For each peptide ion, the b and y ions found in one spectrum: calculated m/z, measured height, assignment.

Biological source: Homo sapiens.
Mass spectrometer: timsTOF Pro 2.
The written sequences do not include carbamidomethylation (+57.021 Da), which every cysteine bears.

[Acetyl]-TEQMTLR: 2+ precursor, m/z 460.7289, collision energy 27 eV
389.251(100) "y3"
401.167(31) "b3"
520.291(41) "y4"
648.350(27) "y5"
777.392(60) "y6"

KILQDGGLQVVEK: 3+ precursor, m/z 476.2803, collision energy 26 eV
375.224(84) "y3"
474.292(90) "y4"
712.399(86) "b7"
715.435(100) "y6"
953.541(77) "b9"

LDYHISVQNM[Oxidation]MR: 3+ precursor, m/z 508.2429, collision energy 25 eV
453.195(37) "y3"
478.745(100) "b8^2"
529.241(63) "b4"
535.767(82) "b9^2"
566.273(80) "y9^2"
567.238(51) "y4"
647.805(61) "y10^2"
695.296(45) "y5"
729.357(64) "b6"

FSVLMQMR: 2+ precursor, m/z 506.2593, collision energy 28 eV
235.108(77) "b2"
334.176(46) "b3"
565.258(100) "y4"
678.343(73) "y5"
777.411(16) "y6"
864.443(37) "y7"

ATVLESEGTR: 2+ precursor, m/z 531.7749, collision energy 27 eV
272.160(49) "b3"
333.188(44) "y3"
385.245(34) "b4"
462.231(35) "y4"
549.263(92) "y5"
678.305(100) "y6"
787.383(37) "b8"
791.389(63) "y7"
890.458(69) "y8"

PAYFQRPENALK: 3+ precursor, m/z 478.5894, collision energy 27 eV
331.234(73) "y3"
332.160(59) "b3"
445.277(53) "y4"
551.804(100) "y9^2"
552.267(74) "b9^2"
587.786(58) "b10^2"
607.287(79) "b5"
633.336(58) "y10^2"
668.854(90) "y11^2"
671.372(48) "y6"
763.389(29) "b6"
955.532(44) "y8"
1103.527(50) "b9"